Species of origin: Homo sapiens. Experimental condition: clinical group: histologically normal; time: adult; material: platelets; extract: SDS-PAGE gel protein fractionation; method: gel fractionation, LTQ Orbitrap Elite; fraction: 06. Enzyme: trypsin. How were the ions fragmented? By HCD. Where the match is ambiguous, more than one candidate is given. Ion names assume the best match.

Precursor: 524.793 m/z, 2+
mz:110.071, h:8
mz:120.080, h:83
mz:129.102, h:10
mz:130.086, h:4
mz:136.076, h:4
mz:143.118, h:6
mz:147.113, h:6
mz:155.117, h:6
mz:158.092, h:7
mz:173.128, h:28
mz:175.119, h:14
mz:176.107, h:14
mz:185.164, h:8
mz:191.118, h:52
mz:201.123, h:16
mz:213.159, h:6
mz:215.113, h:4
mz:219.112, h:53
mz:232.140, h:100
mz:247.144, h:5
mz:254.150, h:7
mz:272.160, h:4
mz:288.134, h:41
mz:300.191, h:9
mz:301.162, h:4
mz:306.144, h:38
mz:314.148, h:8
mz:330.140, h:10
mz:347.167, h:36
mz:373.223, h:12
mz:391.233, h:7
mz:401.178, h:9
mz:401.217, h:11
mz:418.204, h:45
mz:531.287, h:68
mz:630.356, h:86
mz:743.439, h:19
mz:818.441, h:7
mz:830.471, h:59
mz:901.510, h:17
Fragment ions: 120.080 [imm. F], 158.092 [y1-17], 173.128 [internal-SI-28], 175.119 [y1], 185.164 [internal-IV-28], 191.118 [a2], 201.123 [internal-SI], 213.159 [internal-IV], 215.113 [y2-17], 219.112 [b2], 232.140 [y2], 254.150 [internal-ASI-18], 272.160 [internal-ASI], 288.134 [b3-18], 300.191 [internal-SIV], 306.144 [b3], 330.140 [y3-17], 347.167 [y3], 401.178 [y4-17], 401.217 [b4-18], 418.204 [y4], 531.287 [y5], 630.356 [y6], 743.439 [y7], 830.471 [y8], 901.510 [y9]
Peptide call: FASIVIAN(deam)GR, almost certain, 99%
Mods: deamidation on N8
Chemical formula: C47H77N13O14
Share of listed intensity explained: 89%
Species: Homo sapiens
Measured neutral mass: 1047.571 Da
Order not fixed by the main ion series: none